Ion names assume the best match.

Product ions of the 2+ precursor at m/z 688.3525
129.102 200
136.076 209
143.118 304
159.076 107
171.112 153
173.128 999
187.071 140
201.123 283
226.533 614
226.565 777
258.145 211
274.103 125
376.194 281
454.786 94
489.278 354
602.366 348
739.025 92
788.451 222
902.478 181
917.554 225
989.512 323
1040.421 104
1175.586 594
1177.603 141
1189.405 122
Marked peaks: a2 (173.13); y10 (1175.59); y4 (489.28); y5 (602.37); y8 (989.51); int(LG-28) (143.12); b2 (201.12); y3 (376.19); y6 (788.45); b3 (258.15); y7 (902.48); int(LG) (171.11); int(GE) (187.07); int(GES) (274.10); int(GE-28) (159.08)
ID: SLGESNWLLSNR, probability 0.99
Elemental formula: C59H94N18O20
Matched intensity: 64%
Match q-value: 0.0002
Precursor neutral mass: 1374.690 Da

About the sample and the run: This one is from Fomitopsis pinicola. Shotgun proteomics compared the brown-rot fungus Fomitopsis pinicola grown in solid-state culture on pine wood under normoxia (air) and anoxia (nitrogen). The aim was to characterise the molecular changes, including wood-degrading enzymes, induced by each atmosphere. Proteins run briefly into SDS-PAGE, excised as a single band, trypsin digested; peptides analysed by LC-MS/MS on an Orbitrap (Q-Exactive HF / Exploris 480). Peptides were produced with trypsin as the protease. The spectra were recorded on Orbitrap Exploris 480.